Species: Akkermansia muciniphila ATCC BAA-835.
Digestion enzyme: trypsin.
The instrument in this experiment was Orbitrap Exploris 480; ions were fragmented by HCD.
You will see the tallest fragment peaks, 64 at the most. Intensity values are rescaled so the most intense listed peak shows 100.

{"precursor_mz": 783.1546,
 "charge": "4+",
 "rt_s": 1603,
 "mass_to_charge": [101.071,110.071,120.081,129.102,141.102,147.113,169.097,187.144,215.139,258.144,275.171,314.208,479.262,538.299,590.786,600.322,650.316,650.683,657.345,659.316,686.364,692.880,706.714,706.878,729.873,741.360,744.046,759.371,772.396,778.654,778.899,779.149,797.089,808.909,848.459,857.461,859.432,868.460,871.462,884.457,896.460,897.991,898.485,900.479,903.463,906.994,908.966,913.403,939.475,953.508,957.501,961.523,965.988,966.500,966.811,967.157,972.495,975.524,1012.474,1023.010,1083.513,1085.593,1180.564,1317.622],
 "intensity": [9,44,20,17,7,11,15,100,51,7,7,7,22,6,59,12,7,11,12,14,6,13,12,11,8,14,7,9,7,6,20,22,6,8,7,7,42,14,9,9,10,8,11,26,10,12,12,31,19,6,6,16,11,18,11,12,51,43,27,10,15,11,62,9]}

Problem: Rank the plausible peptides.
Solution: TLVESRVDGKNNVTVTVHPAVGDFDGFQK
Match probability: 0.99

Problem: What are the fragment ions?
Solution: immonium Q at 101.071 | immonium H at 110.071 | immonium F at 120.081 | y1-H2O+ at 129.102 | internal-PA-CO at 141.102 | y1+ at 147.113 | internal-PA at 169.097 | a2+ at 187.144 | b2+ at 215.139 | y2-NH3+ at 258.144 | y2+ at 275.171 | b3+ at 314.208 | y4+ at 479.262 | b15+++ at 538.299 | y11++ at 590.786 | b11++ at 600.322 | y12-H2O++ at 650.316 | b18+++ at 650.683 | b12++ at 657.345 | y12++ at 659.316 | b20+++ at 706.714 | b13++ at 706.878 | y6+ at 741.360 | y21+++ at 744.046 | y14++ at 759.371 | precursor-H2O++++ at 778.654 | precursor-NH3++++ at 778.899 | precursor-NH3++++ isotope at 779.149 | b23+++ at 797.089 | y15++ at 808.909 | b16-H2O++ at 848.459 | b16++ at 857.461 | y16++ at 859.432 | b25+++ at 884.457 | y25+++ at 896.460 | b17-H2O++ at 897.991 | b17-NH3++ at 898.485 | b8+ at 900.479 | b26+++ at 903.463 | b17++ at 906.994 | y17++ at 908.966 | y8+ at 913.403 | y26+++ at 939.475 | b9+ at 957.501 | y18++ at 965.988 | y27+++ at 972.495 | b18++ at 975.524 | y9+ at 1012.474 | y19++ at 1023.010 | y10+ at 1083.513 | b10+ at 1085.593 | y11+ at 1180.564 | y12+ at 1317.622

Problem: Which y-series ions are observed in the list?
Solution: y1, y2, y4, y6, y8, y9, y10, y11, y12, y14, y15, y16, y17, y18, y19, y21, y25, y26 and y27.

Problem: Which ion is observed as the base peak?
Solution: Ion a2+ is the peak at m/z 187.144: the first 2 residues (TL), charge 1+, minus CO.

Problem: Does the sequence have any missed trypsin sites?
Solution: After R6 and K10; 2 in total.

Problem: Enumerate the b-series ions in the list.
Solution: b2, b3, b8, b9, b10, b11, b12, b13, b15, b16, b17, b18, b20, b23, b25 and b26.